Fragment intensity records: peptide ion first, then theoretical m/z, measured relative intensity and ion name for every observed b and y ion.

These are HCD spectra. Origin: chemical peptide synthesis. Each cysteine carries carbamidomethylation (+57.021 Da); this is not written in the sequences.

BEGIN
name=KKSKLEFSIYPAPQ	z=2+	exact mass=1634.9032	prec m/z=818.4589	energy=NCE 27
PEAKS
244.13;999 "y2"
1392.79;447 "b12"
1224.70;327 "b10"
412.22;222 "y4"
147.08;138 "y1"
1061.64;92 "b9"
696.90;77 "b12++"
575.28;73 "y5"
745.42;54 "b13++"
315.17;44 "y3"
661.38;35 "b11++"
861.52;31 "b7"
612.85;29 "b10++"
714.45;20 "b6"
948.55;18 "b8"
585.41;17 "b5"
1321.75;16 "b11"
754.41;14 "y13++"
257.20;12 "b2"
775.40;12 "y7"
472.32;12 "b4"
END

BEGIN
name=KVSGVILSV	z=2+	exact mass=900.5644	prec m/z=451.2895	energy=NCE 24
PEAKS
697.46;999 "b7"
205.12;956 "y2"
584.38;646 "b6"
784.49;391 "b8"
118.09;271 "y1"
471.29;229 "b5"
392.75;122 "b8++"
318.20;100 "y3"
349.23;100 "b7++"
431.29;45 "y4"
228.17;20 "b2"
315.20;19 "b3"
292.69;19 "b6++"
674.41;8 "y7"
372.22;5 "b4"
END

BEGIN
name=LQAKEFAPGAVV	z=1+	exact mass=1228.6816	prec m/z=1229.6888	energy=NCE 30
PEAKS
788.43;999 "b7"
242.15;411 "b2"
570.32;367 "b5"
442.27;346 "y5"
717.39;312 "b6"
313.19;242 "b3"
1013.54;184 "b10"
1112.61;164 "b11"
513.30;116 "y6"
988.55;77 "y10"
441.28;49 "b4"
942.50;46 "b9"
917.51;44 "y9"
885.48;38 "b8"
660.37;33 "y7"
END

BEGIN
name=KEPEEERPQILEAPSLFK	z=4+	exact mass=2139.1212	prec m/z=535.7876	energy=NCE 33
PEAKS
562.27;999 "b9++"
618.81;800 "b10++"
591.35;557 "y5"
147.11;411 "y1"
296.18;400 "y5++"
739.88;391 "b12++"
791.43;365 "y7"
675.36;337 "b11++"
662.39;241 "y6"
294.18;219 "y2"
494.30;202 "y4"
258.14;120 "b2"
775.40;90 "b13++"
867.44;90 "b15++"
484.24;88 "b4"
END

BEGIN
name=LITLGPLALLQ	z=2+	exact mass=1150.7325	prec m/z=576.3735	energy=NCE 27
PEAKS
147.08;999 "y1"
779.50;424 "b8"
227.18;384 "b2"
892.59;326 "b9"
260.16;231 "y2"
1005.67;75 "b10"
END

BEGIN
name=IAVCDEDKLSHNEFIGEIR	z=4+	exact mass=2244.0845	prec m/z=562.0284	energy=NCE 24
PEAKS
687.66;999 "y17+++"
711.34;858 "y18+++"
185.13;289 "b2"
654.64;257 "y16+++"
474.27;152 "y4"
288.20;93 "y2"
587.35;80 "y5"
734.42;67 "y6"
504.56;61 "b13+++"
981.45;53 "y16++"
901.44;52 "y15++"
829.88;51 "b14++"
557.79;36 "y9++"
601.30;30 "y15+++"
601.30;30 "y10++"
756.34;27 "b13++"
721.89;24 "y12++"
553.59;21 "b14+++"
519.94;21 "y13+++"
284.20;19 "b3"
657.84;17 "y11++"
863.46;15 "y7"
562.95;14 "y14+++"
977.51;13 "y8"
461.55;12 "b12+++"
843.93;12 "y14++"
779.40;11 "y13++"
294.18;11 "y5++"
175.12;9 "y1"
417.25;9 "y3"
481.60;7 "y12+++"
489.26;7 "y8++"
559.25;6 "b5"
634.80;6 "b11++"
237.64;5 "y4++"
591.28;5 "b15+++"
367.71;4 "y6++"
914.93;4 "b16++"
803.32;4 "b7"
886.42;4 "b15++"
931.42;3 "b8"
691.82;3 "b12++"
610.29;2 "b16+++"
444.23;2 "b4"
423.54;2 "b11+++"
653.30;1 "b17+++"
1131.54;1 "b10"
1314.68;1 "y11"
432.23;1 "y7++"
372.19;1 "y9+++"
1201.60;1 "y10"
979.45;1 "b17++"
691.00;1 "b18+++"
END

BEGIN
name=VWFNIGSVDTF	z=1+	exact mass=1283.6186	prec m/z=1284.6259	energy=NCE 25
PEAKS
660.35;999 "b5"
547.27;628 "b4"
738.37;378 "y7"
903.47;344 "b8"
286.15;296 "b2"
852.41;269 "y8"
804.40;248 "b7"
999.48;232 "y9"
717.37;227 "b6"
1018.50;210 "b9"
1119.55;197 "b10"
625.28;149 "y6"
433.22;139 "b3"
1185.56;40 "y10"
568.26;33 "y5"
267.13;32 "y2"
382.16;27 "y3"
481.23;22 "y4"
END